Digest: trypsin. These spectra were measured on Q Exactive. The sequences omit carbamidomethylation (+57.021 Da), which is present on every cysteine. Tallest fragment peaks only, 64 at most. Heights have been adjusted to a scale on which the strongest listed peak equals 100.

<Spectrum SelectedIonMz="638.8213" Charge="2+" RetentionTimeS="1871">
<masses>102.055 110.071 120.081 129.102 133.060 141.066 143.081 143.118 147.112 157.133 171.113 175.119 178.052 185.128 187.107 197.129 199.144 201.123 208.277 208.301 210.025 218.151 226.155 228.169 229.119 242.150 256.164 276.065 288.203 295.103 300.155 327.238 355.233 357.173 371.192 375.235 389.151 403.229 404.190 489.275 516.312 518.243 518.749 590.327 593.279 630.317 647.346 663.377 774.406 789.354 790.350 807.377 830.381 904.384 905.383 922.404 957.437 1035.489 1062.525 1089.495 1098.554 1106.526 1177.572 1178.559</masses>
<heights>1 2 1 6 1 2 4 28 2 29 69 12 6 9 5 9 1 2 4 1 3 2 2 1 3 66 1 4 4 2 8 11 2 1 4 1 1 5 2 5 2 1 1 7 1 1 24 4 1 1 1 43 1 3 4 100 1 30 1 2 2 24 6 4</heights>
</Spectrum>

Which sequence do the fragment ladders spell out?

At charge 2+, a precursor m/z of 638.8213 gives a neutral mass of 1275.628 Da.

For the y series, read from the C-terminus and start from water plus a proton (19.018):
y1 175.119: +156.101 = R
y2 288.203: +113.084 = L/I
y3 375.235: +87.032 = S
y4 489.275: +114.040 = N
y5 590.327: +101.052 = T
y6 647.346: +57.019 = G
y7 807.377: +160.031 = C(+57.02)
y8 922.404: +115.027 = D
y9 1035.489: +113.085 = L/I
y10 1106.526: +71.037 = A
y11 1177.572: +71.046 = A
MH+ - last y ion: 99.06 = V

b ions, from the N-terminus, starting at a proton (1.007):
b2 171.113: +170.106 = a gap consistent with A + V, or G + L/I
b3 242.150: +71.037 = A
b4 355.233: +113.083 = L/I

matched_peptide = VAAIDCGTNSIR; calculated_mass = 1275.624 Da. The steps do not tell L from I, so the letters chosen there are not shown by the ladders.

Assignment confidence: 99%
What each peak is: 143.081 internal AA, 143.118 a2, 157.133 internal AI-CO, 171.113 b2, 175.119 y1, 185.128 internal AI, 201.123 internal SI, 229.119 internal ID, 242.150 b3, 256.164 internal AAI, 276.065 internal DC, 288.203 y2, 300.155 internal AID, 327.238 a4, 355.233 b4, 371.192 internal AAID, 375.235 y3, 389.151 internal IDC, 404.190 y7^2, 489.275 y4, 518.243 y9^2, 518.749 y9^2 iso1, 590.327 y5, 647.346 y6, 790.350 y7-NH3, 807.377 y7, 905.383 y8-NH3, 922.404 y8, 1035.489 y9, 1089.495 y10-NH3, 1106.526 y10, 1177.572 y11